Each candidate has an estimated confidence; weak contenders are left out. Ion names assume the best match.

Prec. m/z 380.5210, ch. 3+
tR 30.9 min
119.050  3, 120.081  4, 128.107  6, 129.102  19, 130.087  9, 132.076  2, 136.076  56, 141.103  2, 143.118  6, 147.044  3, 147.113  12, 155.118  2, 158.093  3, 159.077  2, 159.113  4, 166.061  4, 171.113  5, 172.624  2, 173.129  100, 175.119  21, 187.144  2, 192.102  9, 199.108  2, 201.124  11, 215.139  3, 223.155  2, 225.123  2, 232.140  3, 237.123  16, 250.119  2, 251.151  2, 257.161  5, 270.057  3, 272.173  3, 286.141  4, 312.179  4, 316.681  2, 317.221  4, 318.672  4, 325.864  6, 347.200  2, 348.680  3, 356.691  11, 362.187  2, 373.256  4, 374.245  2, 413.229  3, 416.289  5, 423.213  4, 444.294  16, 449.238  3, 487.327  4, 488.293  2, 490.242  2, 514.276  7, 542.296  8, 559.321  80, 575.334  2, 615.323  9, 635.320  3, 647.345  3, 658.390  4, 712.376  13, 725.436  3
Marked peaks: {"Imm-Y": 136.076, "y1-NH3": 158.093, "y1": 175.119, "a2": 237.123, "y6++": 356.691, "y3": 413.229, "y4": 514.276, "y5": 615.323, "y6": 712.376}
Best candidate: YTYPTTHTR (98%)
Chemical formula: C51H74N14O16; Error: +0.4 ppm; Matched intensity: 25%; Cleavages seen: 5 of 8; Protein match: Uncharacterized protein (A0A8R2GBH3); Organism: Bombyx mori; Neutral mass: 1138.541 Da

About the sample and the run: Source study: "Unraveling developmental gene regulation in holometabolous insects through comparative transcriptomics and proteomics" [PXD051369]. organism=Bombyx mori. Recorded for this sample: material: whole animal; time: pupa, day 3 post-pupation; stage: pupa. Digestion: trypsin. Instrument and fragmentation method: Orbitrap Exploris 480, HCD.